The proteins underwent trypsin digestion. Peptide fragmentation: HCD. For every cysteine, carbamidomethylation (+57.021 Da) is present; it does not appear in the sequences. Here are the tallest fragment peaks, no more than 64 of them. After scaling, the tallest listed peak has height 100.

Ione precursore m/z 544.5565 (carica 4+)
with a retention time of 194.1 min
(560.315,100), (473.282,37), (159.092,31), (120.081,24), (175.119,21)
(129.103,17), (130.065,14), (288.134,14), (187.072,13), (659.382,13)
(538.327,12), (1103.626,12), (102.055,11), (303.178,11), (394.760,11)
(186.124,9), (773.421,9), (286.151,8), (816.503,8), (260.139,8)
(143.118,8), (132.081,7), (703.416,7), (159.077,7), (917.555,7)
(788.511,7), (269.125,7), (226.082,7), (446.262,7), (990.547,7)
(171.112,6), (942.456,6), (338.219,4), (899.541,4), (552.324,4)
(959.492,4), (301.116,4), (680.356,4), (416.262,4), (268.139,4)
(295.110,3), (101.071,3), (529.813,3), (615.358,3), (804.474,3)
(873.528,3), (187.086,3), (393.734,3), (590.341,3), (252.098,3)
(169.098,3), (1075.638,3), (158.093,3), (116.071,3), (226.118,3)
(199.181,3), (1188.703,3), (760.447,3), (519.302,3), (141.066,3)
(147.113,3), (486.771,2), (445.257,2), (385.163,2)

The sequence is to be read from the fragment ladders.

Precursor at m/z 544.5565 and 4+, hence neutral mass 2174.197 Da.

y ladder, read from the C-terminal end, beginning with water plus a proton (19.018):
y1 175.119: +156.101 = R
y2 303.178: +128.059 = Q
y3 416.262: +113.084 = L/I
y4 473.282: +57.020 = G
y5 560.315: +87.033 = S
y6 659.382: +99.067 = V
y7 773.421: +114.039 = N
y 959.492: +186.071 = a gap that may be W, or A + D, or E + G (this step gives no order)
Remaining mass between the last y ion and MH+: 1215.71 = a gap (residues unknown)

Beginning at a proton (1.007), read the b ions from the N-terminus:
b 519.302: +518.295 = a gap (residues unknown)
b 590.341: +71.039 = A
b 703.416: +113.075 = L/I
b 816.503: +113.087 = L/I
b 917.555: +101.052 = T
b 1103.626: +186.071 = W

Joining the ladders at b 1103.626 and y 959.492: 113.09 = L/I

These singly charged ions give only part of the sequence: {518.295}ALLTWL{186.071}NVSGLQR. Each L may be isoleucine.

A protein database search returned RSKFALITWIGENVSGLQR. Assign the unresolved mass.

518.295 Da is RSKF, whose residues add up to 518.297.
186.071 Da is GE, whose residues add up to 186.064.
Calculated mass 2174.196 Da; observed 2174.197 Da.

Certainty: secure, 99%
Peak assignments:
  101.071 imm(Q)
  102.055 imm(E)
  120.081 imm(F)
  143.118 int(IG-28)
  158.093 y1-17
  159.077 int(GE-28)
  159.092 imm(W)
  171.112 int(IG)
  175.119 y1
  187.072 int(GE)
  260.139 int(TW-28)
  286.151 y2-17
  288.134 int(TW)
  301.116 int(GEN)
  303.178 y2
  416.262 y3
  473.282 y4
  519.302 b4
  552.324 b9^2+
  560.315 y5
  590.341 b5
  659.382 y6
  680.356 y12^2+
  703.416 b6
  773.421 y7
  788.511 a7
  816.503 b7
  899.541 b8-18
  917.555 b8
  942.456 y9-17
  959.492 y9
  1075.638 a9
  1103.626 b9